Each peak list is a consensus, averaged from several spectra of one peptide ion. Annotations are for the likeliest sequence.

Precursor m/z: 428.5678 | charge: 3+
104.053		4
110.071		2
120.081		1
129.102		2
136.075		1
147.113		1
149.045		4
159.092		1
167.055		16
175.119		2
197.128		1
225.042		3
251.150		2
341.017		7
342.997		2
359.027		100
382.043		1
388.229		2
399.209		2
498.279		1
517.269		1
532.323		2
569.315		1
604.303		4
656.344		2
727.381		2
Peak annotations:
104.053	Imm-M
110.071	Imm-H
175.119	y1
399.209	y3
498.279	y4
569.315	y5
656.344	y6
727.381	y7
Leading candidate: QLLAMASAVSHR
Assignment confidence: 90%
Matched intensity: 10%; Source protein: Nitrate/nitrite sensor protein NarX (narX, P0AFA2); Residues: 184-195; Order not shown by the fragments: Q1-M5, S10-H11

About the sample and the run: Sample from Escherichia coli. Precursor fragmentation: HCD.